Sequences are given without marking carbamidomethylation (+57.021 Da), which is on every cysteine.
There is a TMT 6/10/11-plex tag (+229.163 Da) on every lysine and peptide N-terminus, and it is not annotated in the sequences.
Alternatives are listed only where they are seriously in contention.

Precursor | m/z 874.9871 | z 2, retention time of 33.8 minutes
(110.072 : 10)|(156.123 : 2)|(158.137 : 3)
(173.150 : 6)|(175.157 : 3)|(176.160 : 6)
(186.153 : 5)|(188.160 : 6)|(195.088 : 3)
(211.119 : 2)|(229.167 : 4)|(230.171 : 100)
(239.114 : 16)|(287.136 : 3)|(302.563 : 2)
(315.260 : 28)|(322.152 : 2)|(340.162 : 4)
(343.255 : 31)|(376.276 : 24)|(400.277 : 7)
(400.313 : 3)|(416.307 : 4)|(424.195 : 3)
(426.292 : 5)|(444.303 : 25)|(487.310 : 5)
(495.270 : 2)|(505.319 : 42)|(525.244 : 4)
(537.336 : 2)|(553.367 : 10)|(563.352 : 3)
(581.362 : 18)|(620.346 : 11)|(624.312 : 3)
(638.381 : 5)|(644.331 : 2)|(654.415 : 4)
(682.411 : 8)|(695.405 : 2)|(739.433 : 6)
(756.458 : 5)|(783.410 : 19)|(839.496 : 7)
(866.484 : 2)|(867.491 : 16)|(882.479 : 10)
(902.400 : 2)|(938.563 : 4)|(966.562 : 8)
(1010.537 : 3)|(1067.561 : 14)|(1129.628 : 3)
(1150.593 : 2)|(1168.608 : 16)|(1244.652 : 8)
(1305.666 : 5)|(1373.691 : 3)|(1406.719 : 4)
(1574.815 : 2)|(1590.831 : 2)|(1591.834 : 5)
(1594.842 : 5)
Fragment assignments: y1 = 376.276; y2 = 505.319; y3 = 620.346; y4 = 783.410; y5 = 882.479; y6 = 1010.537; y7 = 1067.561; y8 = 1168.608; y9 = 1305.666; y10 = 1406.719; b1 = 343.255; b2 = 444.303; b3 = 581.362; b4 = 682.411; b5 = 739.433; b6 = 867.491; b7 = 966.562; b8 = 1129.628; b9 = 1244.652; b10 = 1373.691; y2-H2O = 487.310; y8-H2O = 1150.593; y9-H2O++ = 644.331; b2-H2O = 426.292; b3-H2O = 563.352; a1 = 315.260; a2 = 416.307; a3 = 553.367; a4 = 654.415; a6 = 839.496; a7 = 938.563; internal TH-CO = 211.119; internal TH = 239.114; internal TGQ = 287.136; internal THT-H2O = 322.152; internal THT = 340.162; internal HTGQ = 424.195; H immonium = 110.072; tag ion = 230.171
Best candidate: ITHTGQVYDEK [high]
Chemical formula: C72[13C]8H127N17[15N]2O24
Monoisotopic mass: 1747.9510 Da
Bonds covered: 10 of 10
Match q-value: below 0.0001
Protein's organism: Mus musculus
Observed mass: 1747.960 Da
Residues the ladder does not order: none

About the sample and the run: Sample origin: Mus musculus. Experimental condition: material: skeletal muscle. Enzymatic digestion was performed using trypsin. Source instrument: Q Exactive HF.